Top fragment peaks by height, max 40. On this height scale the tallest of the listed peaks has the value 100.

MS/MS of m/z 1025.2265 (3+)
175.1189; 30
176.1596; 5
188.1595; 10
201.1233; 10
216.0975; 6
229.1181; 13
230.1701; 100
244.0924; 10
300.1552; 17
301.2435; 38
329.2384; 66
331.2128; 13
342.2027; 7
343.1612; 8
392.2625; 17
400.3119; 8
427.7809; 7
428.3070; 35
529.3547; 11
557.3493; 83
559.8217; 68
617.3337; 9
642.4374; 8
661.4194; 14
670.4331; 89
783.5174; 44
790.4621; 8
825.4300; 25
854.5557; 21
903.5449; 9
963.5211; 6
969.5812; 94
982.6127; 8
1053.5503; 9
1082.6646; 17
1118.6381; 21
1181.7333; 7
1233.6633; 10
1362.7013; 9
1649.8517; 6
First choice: [+229.1629]-VVELLADIVQN[+0.9840]SSLEDSQIEK[+229.1629]ER
Certainty: probable, 90%
Lower-ranked matches: [+229.1629]-VVELLADIVQ[+0.9840]NSSLEDSQIEK[+229.1629]ER [outside chance, 10%]
Localization is not certain.
Theoretical neutral mass: 3072.6596 Da; Matched intensity: 94%; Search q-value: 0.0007; Precursor neutral mass: 3072.658 Da; Order not shown by the fragments: Q10-N11, S12-L14, S17-Q18, K21-E22
Peak annotations for the first candidate:
- 230.17: cleaved tag
- 969.58: b7
- 670.43: b4
- 557.35: b3
- 559.82: y7++
- 329.24: b1
- 783.52: b5
- 301.24: a1
- 428.31: b2
- 175.12: y1
- 825.43: y12++
- 854.56: b6
- 1118.64: y7
- 1082.66: b8
- 300.16: LAD internal
- 661.42: y3
- 331.21: y3++
- 229.12: VE internal
- 529.35: a3
- 1233.66: y8
- 201.12: SL internal
- 244.09: QN[+0.9840] internal
- 903.54: y5
- 617.33: y8++
- 1362.70: y9
- 790.46: y4
- 642.44: a4
- 343.16: VQN[+0.9840] internal
- 400.31: a2
- 342.20: VEL internal
- 1181.73: b9
- 1649.85: y12
- 216.10: SQ internal

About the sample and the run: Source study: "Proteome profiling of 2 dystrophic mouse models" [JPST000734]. The sample under study is from Mus musculus. The sample: strain: C57BL/6 background; material: tibialis anterior muscle; health: mixed: healthy and Duchenne muscular dystrophy models; time: 16 weeks of age; multiplexed genotypes: wild type, mdx, mdx52 (3 mice each); fraction: IEF fraction 14. Digestion protease: trypsin. The peptide ions were fragmented by HCD; the mass spectrometer was Q Exactive.